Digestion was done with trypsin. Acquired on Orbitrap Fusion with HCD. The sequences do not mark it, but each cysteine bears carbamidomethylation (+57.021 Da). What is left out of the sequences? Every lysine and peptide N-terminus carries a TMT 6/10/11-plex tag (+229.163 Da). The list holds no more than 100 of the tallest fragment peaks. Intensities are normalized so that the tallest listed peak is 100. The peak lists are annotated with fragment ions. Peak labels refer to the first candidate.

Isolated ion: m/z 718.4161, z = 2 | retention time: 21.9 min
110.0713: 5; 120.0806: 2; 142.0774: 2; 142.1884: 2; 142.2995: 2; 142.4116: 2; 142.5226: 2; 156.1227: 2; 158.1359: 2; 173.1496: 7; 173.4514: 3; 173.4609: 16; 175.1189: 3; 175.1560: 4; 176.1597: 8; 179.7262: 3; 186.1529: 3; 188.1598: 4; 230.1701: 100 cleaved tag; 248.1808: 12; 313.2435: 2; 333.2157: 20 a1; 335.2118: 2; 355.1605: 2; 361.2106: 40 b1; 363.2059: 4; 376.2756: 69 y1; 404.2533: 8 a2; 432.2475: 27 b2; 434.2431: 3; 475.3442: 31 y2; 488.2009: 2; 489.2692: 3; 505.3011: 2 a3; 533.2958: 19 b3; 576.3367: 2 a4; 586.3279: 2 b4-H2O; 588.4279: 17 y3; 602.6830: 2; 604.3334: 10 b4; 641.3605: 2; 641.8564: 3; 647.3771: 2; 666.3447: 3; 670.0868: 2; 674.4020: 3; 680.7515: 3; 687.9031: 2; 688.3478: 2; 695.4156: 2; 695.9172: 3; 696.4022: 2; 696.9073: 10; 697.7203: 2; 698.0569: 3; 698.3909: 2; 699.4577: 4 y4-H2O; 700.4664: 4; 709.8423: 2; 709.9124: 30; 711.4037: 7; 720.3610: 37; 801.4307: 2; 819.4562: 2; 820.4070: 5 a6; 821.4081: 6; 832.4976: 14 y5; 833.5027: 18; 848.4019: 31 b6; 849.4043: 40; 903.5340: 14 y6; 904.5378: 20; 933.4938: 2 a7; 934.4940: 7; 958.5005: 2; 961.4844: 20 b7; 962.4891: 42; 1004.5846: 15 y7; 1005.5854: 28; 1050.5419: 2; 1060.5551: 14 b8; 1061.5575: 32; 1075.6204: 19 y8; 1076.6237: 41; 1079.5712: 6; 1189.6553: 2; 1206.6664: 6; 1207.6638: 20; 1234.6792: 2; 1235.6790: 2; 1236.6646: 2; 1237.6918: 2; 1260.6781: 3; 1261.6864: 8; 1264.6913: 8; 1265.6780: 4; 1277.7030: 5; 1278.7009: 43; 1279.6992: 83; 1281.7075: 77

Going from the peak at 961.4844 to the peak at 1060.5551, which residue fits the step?
For a gap of 99.0707, the match is valine (V), with residue mass 99.0684.

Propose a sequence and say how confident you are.
* MATADEIVK | secure

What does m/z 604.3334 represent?
m/z 604.3334: b4, the first 4 residues (MATA), charge 1+.